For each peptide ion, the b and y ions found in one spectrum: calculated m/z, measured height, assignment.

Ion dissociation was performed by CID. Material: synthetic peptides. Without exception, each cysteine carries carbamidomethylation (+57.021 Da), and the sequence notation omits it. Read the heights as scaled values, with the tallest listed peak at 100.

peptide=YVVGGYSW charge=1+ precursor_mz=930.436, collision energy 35
```
1) 292.129 | 8 = y2
2) 362.207 | 4 = b3
3) 419.229 | 3 = b4
4) 455.193 | 7 = y3
5) 476.250 | 21 = b5
6) 512.214 | 27 = y4
7) 569.235 | 40 = y5
8) 639.314 | 90 = b6
9) 668.304 | 100 = y6
10) 726.346 | 64 = b7
11) 767.372 | 2 = y7
```

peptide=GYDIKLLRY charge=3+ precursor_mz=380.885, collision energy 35
```
1) 182.081 | 2 = y1
2) 221.092 | 14 = b2
3) 282.679 | 2 = y4^2
4) 289.153 | 2 = b5^2
5) 336.119 | 7 = b3
6) 338.182 | 2 = y2
7) 345.695 | 1 = b6^2
8) 346.726 | 3 = y5^2
9) 403.268 | 21 = y6^2
10) 451.266 | 8 = y3
11) 460.782 | 100 = y7^2
12) 480.287 | 2 = b8^2
13) 542.313 | 2 = y8^2
14) 564.350 | 3 = y4
```

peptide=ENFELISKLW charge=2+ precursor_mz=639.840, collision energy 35
```
1) 205.097 | 33 = y1
2) 244.093 | 4 = b2
3) 318.181 | 16 = y2
4) 391.161 | 53 = b3
5) 446.276 | 100 = y3
6) 481.253 | 8 = b8^2
7) 518.297 | 25 = y8^2
8) 520.204 | 7 = b4
9) 533.308 | 34 = y4
10) 537.795 | 37 = b9^2
11) 575.319 | 8 = y9^2
12) 633.288 | 3 = b5
13) 646.392 | 7 = y5
14) 746.372 | 10 = b6
15) 759.476 | 8 = y6
16) 833.404 | 45 = b7
17) 888.519 | 5 = y7
18) 961.499 | 21 = b8
19) 1035.587 | 3 = y8
20) 1074.583 | 63 = b9
```

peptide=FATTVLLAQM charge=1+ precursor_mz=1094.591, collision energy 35
```
1) 462.238 | 1 = y4
2) 520.277 | 4 = b5
3) 575.322 | 12 = y5
4) 633.361 | 14 = b6
5) 674.391 | 3 = y6
6) 746.445 | 37 = b7
7) 775.438 | 3 = y7
8) 817.482 | 76 = b8
9) 876.486 | 4 = y8
10) 945.540 | 100 = b9
```

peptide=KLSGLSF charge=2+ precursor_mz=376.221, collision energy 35
```
1) 166.086 | 56 = y1
2) 242.186 | 15 = b2
3) 253.118 | 63 = y2
4) 293.682 | 3 = b6^2
5) 329.218 | 8 = b3
6) 366.202 | 10 = y3
7) 386.240 | 1 = b4
8) 423.224 | 7 = y4
9) 499.324 | 83 = b5
10) 510.256 | 20 = y5
11) 586.356 | 100 = b6
```

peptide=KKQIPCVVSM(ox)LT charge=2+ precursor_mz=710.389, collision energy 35
```
1) 233.150 | 3 = y2
2) 257.197 | 5 = b2
3) 380.185 | 4 = y3
4) 385.256 | 5 = b3
5) 427.749 | 4 = b7^2
6) 467.217 | 10 = y4
7) 477.284 | 3 = b8^2
8) 498.340 | 65 = b4
9) 520.800 | 3 = b9^2
10) 566.285 | 7 = y5
11) 594.317 | 51 = b10^2
12) 595.393 | 8 = b5
13) 646.341 | 8 = y11^2
14) 650.859 | 98 = b11^2
15) 665.354 | 9 = y6
16) 755.423 | 6 = b6
17) 825.384 | 6 = y7
18) 854.492 | 28 = b7
19) 922.437 | 100 = y8
20) 953.560 | 60 = b8
21) 1035.521 | 7 = y9
22) 1040.592 | 9 = b9
23) 1163.580 | 4 = y10
24) 1187.628 | 7 = b10
25) 1291.675 | 7 = y11
```

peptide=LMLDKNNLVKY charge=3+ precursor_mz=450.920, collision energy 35
```
1) 245.132 | 7 = b2
2) 310.176 | 1 = y2
3) 409.245 | 5 = y3
4) 439.758 | 3 = y7^2
5) 471.758 | 2 = b8^2
6) 497.272 | 7 = y8^2
7) 553.814 | 100 = y9^2
8) 619.334 | 14 = y10^2
9) 636.372 | 1 = y5
```

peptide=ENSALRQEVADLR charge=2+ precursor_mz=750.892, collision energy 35
```
1) 288.203 | 61 = y2
2) 403.230 | 1 = y3
3) 474.267 | 2 = y4
4) 514.262 | 1 = b9^2
5) 550.315 | 1 = y9^2
6) 573.336 | 5 = y5
7) 585.833 | 1 = y10^2
8) 629.349 | 1 = y11^2
9) 671.347 | 3 = b6
10) 686.371 | 17 = y12^2
11) 702.378 | 2 = y6
12) 799.406 | 1 = b7
13) 830.437 | 3 = y7
14) 928.448 | 5 = b8
15) 1027.517 | 2 = b9
16) 1098.554 | 3 = b10
17) 1213.581 | 100 = b11
18) 1326.665 | 3 = b12
```

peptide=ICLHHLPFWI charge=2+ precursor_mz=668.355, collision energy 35
```
1) 318.181 | 5 = y2
2) 465.250 | 3 = y3
3) 475.256 | 1 = y7^2
4) 509.768 | 16 = b8^2
5) 524.265 | 2 = b4
6) 531.798 | 3 = y8^2
7) 562.302 | 18 = y4
8) 602.808 | 100 = b9^2
9) 611.813 | 10 = y9^2
10) 661.324 | 2 = b5
11) 774.408 | 26 = b6
12) 812.445 | 2 = y6
13) 871.461 | 2 = b7
14) 949.504 | 2 = y7
15) 1018.529 | 16 = b8
16) 1062.588 | 3 = y8
```

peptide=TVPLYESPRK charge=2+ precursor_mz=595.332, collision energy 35
```
1) 487.299 | 3 = y4
2) 495.274 | 100 = y8^2
3) 616.341 | 2 = y5
4) 779.405 | 4 = y6
5) 989.541 | 8 = y8
```